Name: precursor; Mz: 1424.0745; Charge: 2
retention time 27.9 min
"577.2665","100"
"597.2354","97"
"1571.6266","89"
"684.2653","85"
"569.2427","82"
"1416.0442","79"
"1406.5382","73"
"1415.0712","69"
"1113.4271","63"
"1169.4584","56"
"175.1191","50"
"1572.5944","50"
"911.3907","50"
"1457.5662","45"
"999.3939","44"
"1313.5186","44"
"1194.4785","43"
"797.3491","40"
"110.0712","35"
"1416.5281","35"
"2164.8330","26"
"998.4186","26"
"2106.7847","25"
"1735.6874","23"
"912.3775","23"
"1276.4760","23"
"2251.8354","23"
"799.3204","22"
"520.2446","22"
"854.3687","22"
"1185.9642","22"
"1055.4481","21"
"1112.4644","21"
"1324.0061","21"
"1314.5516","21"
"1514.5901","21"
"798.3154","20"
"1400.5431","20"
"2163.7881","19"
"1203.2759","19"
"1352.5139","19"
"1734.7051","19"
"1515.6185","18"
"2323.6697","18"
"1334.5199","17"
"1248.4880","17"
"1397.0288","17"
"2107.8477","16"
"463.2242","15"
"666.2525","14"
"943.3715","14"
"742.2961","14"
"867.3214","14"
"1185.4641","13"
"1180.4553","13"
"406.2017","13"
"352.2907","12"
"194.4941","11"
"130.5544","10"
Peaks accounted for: 110.0712 immonium H | 175.1191 y1+ | 406.2017 y4+ | 463.2242 y5+ | 520.2446 y6+ | 569.2427 a8+ | 577.2665 y7+ | 597.2354 b8+ | 666.2525 b9-H2O+ | 684.2653 b9+ | 797.3491 y9+ | 798.3154 b11+ | 854.3687 y10+ | 867.3214 b12-H2O+ | 911.3907 y11+ | 998.4186 y12+ | 999.3939 b14+ | 1055.4481 y13+ | 1112.4644 y14+ | 1113.4271 b15+ | 1185.4641 y30-H2O++ | 1185.9642 y30-NH3++ | 1194.4785 y30++ | 1248.4880 a16+ | 1276.4760 b16+ | 1415.0712 precursor-H2O++ | 1571.6266 y21+ | 1734.7051 y22+
Proposed peptide: SGGSGGGHSGGSGGNYGGGSGSGGGSGGGYGGGSGSR
ID confidence: very strong
Modifications: none; Molecular formula: C107H159N43O50; Theoretical neutral mass: 2846.1221 Da; Mass error: +4.3 ppm; Cleavages seen: 18 of 36; Species: Homo sapiens; Precursor neutral mass: 2846.134 Da; Residues whose order the peaks leave open: S1-G7, S12-G14, G17-G23, G29-Y30, S34-S36

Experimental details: Source organism: Homo sapiens. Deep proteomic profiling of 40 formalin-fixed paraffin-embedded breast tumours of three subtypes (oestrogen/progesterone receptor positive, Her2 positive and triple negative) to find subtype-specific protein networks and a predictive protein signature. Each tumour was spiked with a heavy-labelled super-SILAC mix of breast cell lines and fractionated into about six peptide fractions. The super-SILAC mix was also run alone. Sample details: material: breast tumour tissue (FFPE) spiked with super-SILAC mix. Fragmented by HCD.